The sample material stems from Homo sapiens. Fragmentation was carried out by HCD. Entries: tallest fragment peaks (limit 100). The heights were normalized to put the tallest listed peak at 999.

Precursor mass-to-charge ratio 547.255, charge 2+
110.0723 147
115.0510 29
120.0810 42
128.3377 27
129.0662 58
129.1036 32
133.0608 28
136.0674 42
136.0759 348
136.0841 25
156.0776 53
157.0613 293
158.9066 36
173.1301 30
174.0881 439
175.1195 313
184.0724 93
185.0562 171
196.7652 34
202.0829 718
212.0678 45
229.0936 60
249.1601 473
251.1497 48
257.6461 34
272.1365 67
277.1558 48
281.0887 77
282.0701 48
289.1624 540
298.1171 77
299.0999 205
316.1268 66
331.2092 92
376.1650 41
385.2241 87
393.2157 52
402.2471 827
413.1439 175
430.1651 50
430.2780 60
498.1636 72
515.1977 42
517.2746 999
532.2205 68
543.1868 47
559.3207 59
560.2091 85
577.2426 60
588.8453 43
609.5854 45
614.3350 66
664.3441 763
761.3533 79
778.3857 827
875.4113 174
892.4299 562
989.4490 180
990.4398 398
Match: NSNNFDLNR - high, 99%
Modified residues: none | Chemical formula: C44H68N16O17 | Theoretical neutral mass: 1092.4948 Da | Explained intensity: 70% | Protein: Carboxypeptidase D (CPD, O75976) | Protein positions: 627-635 | Protein's organism: Homo sapiens | Residues whose order the peaks leave open: N1-S2
Annotated peaks: 175.1195 y1 | 289.1624 y2 | 402.2471 y3 | 517.2746 y4 | 664.3441 y5 | 778.3857 y6 | 892.4299 y7 | 202.0829 b2 | 316.1268 b3 | 430.1651 b4 | 577.2426 b5 | 272.1365 y2-NH3 | 385.2241 y3-NH3 | 761.3533 y6-NH3 | 875.4113 y7-NH3 | 184.0724 b2-H2O | 185.0562 b2-NH3 | 298.1171 b3-H2O | 299.0999 b3-NH3 | 413.1439 b4-NH3 | 560.2091 b5-NH3 | 174.0881 a2 | 229.0936 int NN | 376.1650 int NNF | 120.0810 imm(F)